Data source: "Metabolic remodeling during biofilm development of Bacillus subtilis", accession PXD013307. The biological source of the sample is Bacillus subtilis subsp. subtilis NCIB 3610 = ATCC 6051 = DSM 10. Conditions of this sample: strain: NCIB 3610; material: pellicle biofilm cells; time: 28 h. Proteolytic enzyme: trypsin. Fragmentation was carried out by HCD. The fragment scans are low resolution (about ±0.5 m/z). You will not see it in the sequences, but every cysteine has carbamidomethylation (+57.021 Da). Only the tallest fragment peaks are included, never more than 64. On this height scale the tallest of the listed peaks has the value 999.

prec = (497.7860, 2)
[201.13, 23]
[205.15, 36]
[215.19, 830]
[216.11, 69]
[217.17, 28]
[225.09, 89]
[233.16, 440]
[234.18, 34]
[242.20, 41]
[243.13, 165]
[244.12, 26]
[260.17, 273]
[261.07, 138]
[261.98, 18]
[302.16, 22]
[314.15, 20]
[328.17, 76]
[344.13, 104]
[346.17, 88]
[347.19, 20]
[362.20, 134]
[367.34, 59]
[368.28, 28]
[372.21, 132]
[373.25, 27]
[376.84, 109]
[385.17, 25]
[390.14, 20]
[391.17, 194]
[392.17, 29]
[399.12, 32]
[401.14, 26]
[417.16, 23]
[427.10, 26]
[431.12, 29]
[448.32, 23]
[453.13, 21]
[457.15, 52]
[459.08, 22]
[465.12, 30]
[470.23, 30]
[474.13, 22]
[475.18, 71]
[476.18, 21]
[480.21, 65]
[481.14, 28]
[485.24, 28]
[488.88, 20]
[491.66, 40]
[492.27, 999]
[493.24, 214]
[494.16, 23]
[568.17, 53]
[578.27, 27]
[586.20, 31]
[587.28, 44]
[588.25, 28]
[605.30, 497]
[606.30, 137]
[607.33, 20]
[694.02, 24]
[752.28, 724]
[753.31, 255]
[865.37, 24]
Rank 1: EIFITMLK
Match probability: 50%
Could also be: EIFLTMLK [50%]
Mass alone cannot separate the I and L versions.
Measured neutral mass: 993.557 Da
Fragment annotation for the first candidate: {"a2+": 215.19, "b2-H2O+": 225.09, "y2-H2O+": 242.20, "b2+": 243.13, "y2+": 260.17, "a3+": 362.20, "b3-H2O+": 372.21, "y6++": 376.84, "b3+": 390.14, "y3+": 391.17, "y3+ M+1": 392.17, "b4-H2O+": 485.24, "y4+": 492.27, "y4+ M+1": 493.24, "b5-H2O+": 586.20, "y5+": 605.30, "y5+ M+1": 606.30, "y6+": 752.28, "y6+ M+1": 753.31}